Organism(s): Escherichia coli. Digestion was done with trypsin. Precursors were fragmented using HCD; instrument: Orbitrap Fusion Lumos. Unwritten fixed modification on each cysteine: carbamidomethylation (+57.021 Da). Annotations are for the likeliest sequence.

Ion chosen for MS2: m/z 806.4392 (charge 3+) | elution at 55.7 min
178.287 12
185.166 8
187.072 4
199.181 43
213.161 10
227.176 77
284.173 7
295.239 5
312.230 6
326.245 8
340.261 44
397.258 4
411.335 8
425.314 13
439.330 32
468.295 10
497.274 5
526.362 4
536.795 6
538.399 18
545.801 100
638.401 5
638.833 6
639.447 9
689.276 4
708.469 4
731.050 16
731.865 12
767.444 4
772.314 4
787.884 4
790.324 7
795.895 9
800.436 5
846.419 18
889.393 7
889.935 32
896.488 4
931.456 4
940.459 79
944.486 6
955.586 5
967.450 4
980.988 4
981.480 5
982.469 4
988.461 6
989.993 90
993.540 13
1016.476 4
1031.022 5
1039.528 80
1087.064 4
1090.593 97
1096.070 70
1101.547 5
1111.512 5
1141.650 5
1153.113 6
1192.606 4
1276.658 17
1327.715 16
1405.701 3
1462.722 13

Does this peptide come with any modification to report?
No, there is none to report.

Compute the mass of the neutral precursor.
2416.296 Da, where the mass equals 3 times (m/z − 1.00728).

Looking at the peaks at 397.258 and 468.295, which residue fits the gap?
The peaks are 71.037 apart, matching alanine (A) with residue mass 71.037.

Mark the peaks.
m/z 284.173: y2 +HK
m/z 397.258: y3 +L
m/z 468.295: y4 +A
m/z 638.401: y6 +AV
m/z 767.444: y7 +E
m/z 896.488: y8 +E
m/z 993.540: y9 +P
m/z 497.274: y9^2
m/z 1090.593: y10 +P
m/z 545.801: y10^2
m/z 1276.658: y12 +GE
m/z 638.833: y12^2
m/z 1405.701: y13 +E
m/z 1462.722: y14 +G
m/z 731.865: y14^2
m/z 795.895: y15^2 +Q
m/z 846.419: y16^2 +T
m/z 889.935: y17^2 +S
m/z 940.459: y18^2 +T
m/z 989.993: y19^2 +V
m/z 1039.528: y20^2 +V
m/z 1096.070: y21^2 +I
m/z 731.050: y21^3
m/z 227.176: b2 +LL
m/z 340.261: b3 +I
m/z 439.330: b4 +V
m/z 538.399: b5 +V
m/z 639.447: b6 +T
m/z 955.586: b9 +STQ
m/z 1141.650: b11 +GE
m/z 1327.715: b13 +GE
m/z 536.795: y10-H2O^2
m/z 931.456: y18-H2O^2
m/z 980.988: y19-H2O^2
m/z 981.480: y19-NH3^2
m/z 1031.022: y20-NH3^2
m/z 1087.064: y21-H2O^2
m/z 708.469: b7-H2O
m/z 199.181: a2
m/z 411.335: a4
m/z 800.436: prec-H2O^3
m/z 185.166: int. IV-CO
m/z 187.072: int. GE
m/z 213.161: int. IV
m/z 312.230: int. IVV
m/z 326.245: int. LIV
m/z 425.314: int. LIVV

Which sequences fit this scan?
{"LLIVVTSTQGEGEPPEEAVALHK": 0.99}